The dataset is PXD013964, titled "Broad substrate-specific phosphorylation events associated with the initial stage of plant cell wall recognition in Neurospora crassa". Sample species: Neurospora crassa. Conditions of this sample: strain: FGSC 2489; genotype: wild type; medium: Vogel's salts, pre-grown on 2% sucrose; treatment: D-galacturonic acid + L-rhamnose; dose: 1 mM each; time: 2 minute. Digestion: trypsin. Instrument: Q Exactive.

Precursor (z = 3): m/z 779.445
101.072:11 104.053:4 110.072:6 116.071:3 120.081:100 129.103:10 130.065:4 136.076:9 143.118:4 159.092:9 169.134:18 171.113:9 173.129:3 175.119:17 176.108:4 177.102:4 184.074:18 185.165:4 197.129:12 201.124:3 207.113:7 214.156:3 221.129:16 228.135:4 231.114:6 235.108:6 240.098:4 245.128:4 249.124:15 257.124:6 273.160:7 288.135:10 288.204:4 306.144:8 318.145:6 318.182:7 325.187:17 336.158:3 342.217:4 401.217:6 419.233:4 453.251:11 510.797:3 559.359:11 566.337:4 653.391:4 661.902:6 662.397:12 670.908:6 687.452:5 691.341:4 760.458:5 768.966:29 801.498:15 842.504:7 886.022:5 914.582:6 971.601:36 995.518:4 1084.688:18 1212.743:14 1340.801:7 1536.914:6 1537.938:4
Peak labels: 175.119 y1, 288.204 y2, 559.359 y5, 687.452 y6, 801.498 y7, 914.582 y8, 971.601 y9, 1084.688 y10, 1212.743 y11, 1340.801 y12, 670.908 y12(2+), 1536.914 y14, 768.966 y14(2+), 842.504 y15(2+), 886.022 y16(2+), 171.113 b2, 318.182 b3, 419.233 b4, 661.902 y12-H2O(2+), 662.397 y12-NH3(2+), 760.458 y14-NH3(2+), 401.217 b4-H2O, 143.118 a2, 169.134 internal PV-CO, 197.129 internal PV, 207.113 internal FS-CO, 221.129 internal FT-CO, 228.135 internal VQ, 231.114 internal FT-H2O, 235.108 internal FS, 245.128 internal FP, 249.124 internal FT, 257.124 internal QQ, 288.135 internal GFT-H2O, 306.144 internal GFT, 318.145 internal TFS-H2O, 325.187 internal PVQ, 336.158 internal TFS, 101.072 Q immonium, 120.081 F immonium
Assignment: LGFTFSFPVQQLGINKGTLIR
Certainty: high
Modified residues: none | Theoretical neutral mass: 2335.3052 Da | Organism: Neurospora crassa | Observed mass: 2335.313 Da